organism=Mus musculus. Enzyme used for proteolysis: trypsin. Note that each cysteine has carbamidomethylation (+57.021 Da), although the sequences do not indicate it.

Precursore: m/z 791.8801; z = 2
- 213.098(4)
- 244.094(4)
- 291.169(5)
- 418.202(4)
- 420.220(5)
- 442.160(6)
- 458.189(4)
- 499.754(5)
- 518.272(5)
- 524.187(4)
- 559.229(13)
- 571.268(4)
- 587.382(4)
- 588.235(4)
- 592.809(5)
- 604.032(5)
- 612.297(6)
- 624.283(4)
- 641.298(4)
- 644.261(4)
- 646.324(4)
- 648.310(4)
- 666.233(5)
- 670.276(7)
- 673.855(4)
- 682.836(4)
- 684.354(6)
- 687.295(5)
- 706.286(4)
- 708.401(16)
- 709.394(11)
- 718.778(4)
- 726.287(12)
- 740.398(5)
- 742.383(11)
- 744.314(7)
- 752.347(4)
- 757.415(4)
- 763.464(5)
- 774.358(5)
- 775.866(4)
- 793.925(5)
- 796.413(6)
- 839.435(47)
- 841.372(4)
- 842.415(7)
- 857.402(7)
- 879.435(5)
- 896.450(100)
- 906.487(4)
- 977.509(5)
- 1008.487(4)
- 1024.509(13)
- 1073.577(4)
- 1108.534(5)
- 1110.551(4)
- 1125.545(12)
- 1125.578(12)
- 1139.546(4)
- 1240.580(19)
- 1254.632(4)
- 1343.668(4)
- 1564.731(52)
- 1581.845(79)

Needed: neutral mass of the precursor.
The value is 1581.746 Da, the product of (m/z − 1.00728) and 2.

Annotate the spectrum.
y3 +ENR at 418.202; y6 +PQV at 742.383; y7 +P at 839.435; y7++ at 420.220; y8 +G at 896.450; y9 +Q at 1024.509; y10 +T at 1125.578; y11 +D at 1240.580; b2 +QD at 244.094; b4 +VD at 458.189; b5 +T at 559.229; b6 +Q at 687.295; b7 +G at 744.314; b8 +P at 841.372; y8-NH3 at 879.435; y10-NH3 at 1108.534; y11-NH3++ at 612.297; b6-NH3 at 670.276

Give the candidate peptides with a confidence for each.
- QDVDTQGPPQVENR (confidence 99%)

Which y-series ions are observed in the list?
y3, y6, y7, y8, y9, y10 and y11.

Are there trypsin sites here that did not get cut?
Zero.